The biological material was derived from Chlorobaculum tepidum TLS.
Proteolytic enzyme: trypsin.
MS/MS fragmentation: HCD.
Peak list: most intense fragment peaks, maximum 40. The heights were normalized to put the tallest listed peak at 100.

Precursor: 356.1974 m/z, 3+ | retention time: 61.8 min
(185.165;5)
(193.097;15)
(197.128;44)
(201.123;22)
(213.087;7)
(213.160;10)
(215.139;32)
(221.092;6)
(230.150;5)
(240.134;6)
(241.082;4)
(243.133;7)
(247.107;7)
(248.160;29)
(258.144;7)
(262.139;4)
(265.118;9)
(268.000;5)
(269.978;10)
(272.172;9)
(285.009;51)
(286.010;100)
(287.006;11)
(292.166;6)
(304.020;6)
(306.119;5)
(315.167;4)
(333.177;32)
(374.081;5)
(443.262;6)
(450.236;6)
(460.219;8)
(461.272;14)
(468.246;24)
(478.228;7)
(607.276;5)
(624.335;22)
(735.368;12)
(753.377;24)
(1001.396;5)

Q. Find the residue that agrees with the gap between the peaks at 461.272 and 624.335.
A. The gap is 163.063, which matches tyrosine (Y), residue mass 163.063.

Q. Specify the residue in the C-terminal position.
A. K, lysine.

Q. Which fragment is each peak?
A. 333.177 y3 | 461.272 y4 | 624.335 y5 | 753.377 y6 | 201.123 b2 | 258.144 y2-H2O | 315.167 y3-H2O | 443.262 y4-H2O | 735.368 y6-H2O | 468.246 y8-H2O 2+ | 478.228 internal EYKG

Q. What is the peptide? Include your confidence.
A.
1. LSLEYKGEK, 99%

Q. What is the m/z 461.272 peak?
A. You are looking at y4 at m/z 461.272, which corresponds to the last 4 residues (KGEK), charge 1+.

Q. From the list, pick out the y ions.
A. y3, y4, y5 and y6.